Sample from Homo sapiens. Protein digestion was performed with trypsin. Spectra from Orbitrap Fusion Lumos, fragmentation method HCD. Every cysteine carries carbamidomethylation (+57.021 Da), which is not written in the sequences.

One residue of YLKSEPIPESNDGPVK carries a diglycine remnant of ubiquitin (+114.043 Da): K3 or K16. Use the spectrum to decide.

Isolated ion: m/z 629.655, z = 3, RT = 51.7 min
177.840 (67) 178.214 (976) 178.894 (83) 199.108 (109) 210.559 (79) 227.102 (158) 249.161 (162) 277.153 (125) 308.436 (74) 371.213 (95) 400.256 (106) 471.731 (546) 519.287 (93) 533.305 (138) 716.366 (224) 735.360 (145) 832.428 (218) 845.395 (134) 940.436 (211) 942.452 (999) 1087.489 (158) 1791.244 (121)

Looking at y9(2+) at 471.731, y7 at 716.366 and y9 at 942.452, the match is with K3, not with K16. Assigned site K3: YLK[+114.0429]SEPIPESNDGPVK.

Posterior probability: 99%
Fragment assignments: 199.108 EP-CO internal, 227.102 EP internal, 249.161 a2, 277.153 b2, 400.256 y4, 471.731 y9(2+), 519.287 b3, 716.366 y7, 735.360 b5, 832.428 b6, 845.395 y8, 942.452 y9